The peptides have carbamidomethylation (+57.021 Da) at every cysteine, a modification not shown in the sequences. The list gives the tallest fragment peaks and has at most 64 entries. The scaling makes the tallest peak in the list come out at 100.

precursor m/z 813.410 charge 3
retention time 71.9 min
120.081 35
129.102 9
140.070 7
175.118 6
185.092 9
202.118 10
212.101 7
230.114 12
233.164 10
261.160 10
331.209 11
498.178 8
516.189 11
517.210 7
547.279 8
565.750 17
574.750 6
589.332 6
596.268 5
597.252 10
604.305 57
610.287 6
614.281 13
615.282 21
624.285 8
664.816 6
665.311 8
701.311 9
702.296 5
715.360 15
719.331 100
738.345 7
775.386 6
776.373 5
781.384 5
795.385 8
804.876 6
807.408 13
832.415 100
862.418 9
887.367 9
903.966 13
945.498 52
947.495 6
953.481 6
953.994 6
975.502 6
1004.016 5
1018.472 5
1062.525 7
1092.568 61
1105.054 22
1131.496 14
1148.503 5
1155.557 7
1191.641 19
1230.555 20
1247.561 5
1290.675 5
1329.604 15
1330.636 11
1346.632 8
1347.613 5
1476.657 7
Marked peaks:
  120.081 imm. F
  175.118 y1
  202.118 a2
  212.101 b2-H2O
  230.114 b2
  233.164 int. FL-CO
  261.160 int. FL
  331.209 y3
  516.189 b5-NH3
  547.279 y5
  565.750 b11-H2O 2+
  574.750 b11 2+
  604.305 y6
  614.281 b6-H2O
  615.282 b12-H2O 2+
  624.285 b12 2+
  664.816 b13-H2O 2+
  665.311 b13-NH3 2+
  701.311 b7-H2O
  702.296 b7-NH3
  719.331 b7
  738.345 b14-H2O 2+
  795.385 b15-NH3 2+
  807.408 precursor-H2O 3+
  832.415 y8
  887.367 b9-H2O
  903.966 y17 2+
  945.498 y9
  953.481 y18 2+
  1004.016 y19 2+
  1092.568 y10
  1105.054 y21 2+
  1131.496 b11-NH3
  1148.503 b11
  1155.557 y22 2+
  1191.641 y11
  1230.555 b12-NH3
  1247.561 b12
  1329.604 b13-NH3
  1346.632 b13
  1476.657 b14-NH3
Ranking: {"QTSDTVSGEKDVVFLIDGSEGVR": "confident"}
Intensity explained: 82% | Cleavages seen: 15 of 22 | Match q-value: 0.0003 | Observed mass: 2437.208 Da

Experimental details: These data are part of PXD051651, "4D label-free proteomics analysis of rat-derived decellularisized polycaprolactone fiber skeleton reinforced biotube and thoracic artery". The sample was taken from Rattus norvegicus. Recorded for this sample: material: decellularized polycaprolactone fiber reinforced biotube. The protein sample was treated with trypsin for digestion. MS instrument: Orbitrap Fusion | fragmentation: HCD.